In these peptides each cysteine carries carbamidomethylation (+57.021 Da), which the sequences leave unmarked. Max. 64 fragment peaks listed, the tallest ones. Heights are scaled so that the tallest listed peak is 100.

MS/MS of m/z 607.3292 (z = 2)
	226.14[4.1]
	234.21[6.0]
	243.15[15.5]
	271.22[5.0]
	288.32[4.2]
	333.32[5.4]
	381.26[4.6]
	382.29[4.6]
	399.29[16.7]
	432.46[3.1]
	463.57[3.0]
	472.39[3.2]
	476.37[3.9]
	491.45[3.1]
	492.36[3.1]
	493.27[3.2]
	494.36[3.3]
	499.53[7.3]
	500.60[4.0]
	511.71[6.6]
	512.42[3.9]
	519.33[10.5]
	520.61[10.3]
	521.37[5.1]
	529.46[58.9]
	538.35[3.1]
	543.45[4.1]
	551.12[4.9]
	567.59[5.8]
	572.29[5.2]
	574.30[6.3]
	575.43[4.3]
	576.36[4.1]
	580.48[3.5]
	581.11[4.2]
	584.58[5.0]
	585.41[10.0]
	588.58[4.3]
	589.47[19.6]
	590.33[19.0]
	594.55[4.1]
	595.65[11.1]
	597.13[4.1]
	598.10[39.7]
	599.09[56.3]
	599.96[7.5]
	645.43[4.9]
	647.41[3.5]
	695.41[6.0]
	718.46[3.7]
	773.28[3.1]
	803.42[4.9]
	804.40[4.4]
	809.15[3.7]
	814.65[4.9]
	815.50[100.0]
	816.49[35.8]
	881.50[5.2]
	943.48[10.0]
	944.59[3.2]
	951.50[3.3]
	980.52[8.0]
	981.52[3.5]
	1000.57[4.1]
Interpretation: GVNQPAQSVVSK 99%
Mods: none; Calculated monoisotopic mass: 1212.6463 Da; Precursor mass error: -2.0 ppm; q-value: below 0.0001; Order not fixed by the main ion series: G1-V2, S11-K12
Fragment annotation:
| m/z | ion |
|---|---|
| 234.21 | y2 |
| 243.15 | a3 |
| 271.22 | b3 |
| 333.32 | y3 |
| 381.26 | b4-18 |
| 399.29 | b4 |
| 432.46 | y4 |
| 519.33 | y5 |
| 520.61 | y10-18^2+ |
| 529.46 | y10^2+ |
| 598.10 | precursor-18^2+ |
| 647.41 | y6 |
| 695.41 | b7 |
| 718.46 | y7 |
| 815.50 | y8 |
| 816.49 | y8 isotope |
| 881.50 | b9 |
| 943.48 | y9 |
| 944.59 | y9 isotope |
| 980.52 | b10 |
| 981.52 | b10 isotope |

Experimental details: Derived from Magallana gigas. Conditions of this sample: material: gill mitochondria; extract: phosphoprotein-enriched mitochondrial proteins. The proteins underwent trypsin digestion. Fragment m/z values are accurate only to about 0.5.